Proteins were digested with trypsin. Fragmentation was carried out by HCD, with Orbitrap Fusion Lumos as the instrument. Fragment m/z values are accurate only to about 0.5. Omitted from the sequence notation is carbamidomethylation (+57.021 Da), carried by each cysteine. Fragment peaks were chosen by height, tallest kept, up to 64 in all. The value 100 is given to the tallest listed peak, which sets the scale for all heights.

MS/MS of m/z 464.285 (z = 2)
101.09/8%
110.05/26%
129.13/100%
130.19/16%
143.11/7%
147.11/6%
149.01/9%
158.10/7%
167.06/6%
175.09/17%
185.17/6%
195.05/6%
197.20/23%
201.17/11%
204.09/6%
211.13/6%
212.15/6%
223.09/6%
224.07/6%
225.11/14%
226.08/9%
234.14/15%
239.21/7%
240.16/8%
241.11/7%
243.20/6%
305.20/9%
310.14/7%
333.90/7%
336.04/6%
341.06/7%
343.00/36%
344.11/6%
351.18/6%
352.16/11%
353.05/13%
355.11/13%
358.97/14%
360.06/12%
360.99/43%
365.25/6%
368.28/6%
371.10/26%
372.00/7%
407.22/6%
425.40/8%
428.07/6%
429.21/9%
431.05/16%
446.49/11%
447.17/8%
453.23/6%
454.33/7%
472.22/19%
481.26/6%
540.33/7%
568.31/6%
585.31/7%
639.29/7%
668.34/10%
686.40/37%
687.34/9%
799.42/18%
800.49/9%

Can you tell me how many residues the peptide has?
It contains 8 residues.

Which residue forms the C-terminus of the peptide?
Lysine, i.e. K.

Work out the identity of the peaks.
147.11 is y1, 234.14 is y2, 371.10 is y3, 472.22 is y4, 585.31 is y5, 686.40 is y6, 799.42 is y7, 129.13 is y1-H2O, 568.31 is y5-NH3, 668.34 is y6-H2O, 224.07 is b2-H2O, 225.11 is b2-NH3, 540.33 is b5-NH3, 101.09 is a1, 110.05 is imm. H, 372.00 is y3 13C, 687.34 is y6 13C, 800.49 is y7 13C

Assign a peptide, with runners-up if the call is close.
1. KLTLTHSK (confidence 99%)

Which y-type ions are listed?
y1, y2, y3, y4, y5, y6 and y7.

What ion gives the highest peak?
m/z 129.13 = y1-H2O; the last residue (K), charge 1+ after loss of water.

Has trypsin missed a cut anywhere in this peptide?
After K1; 1 in total.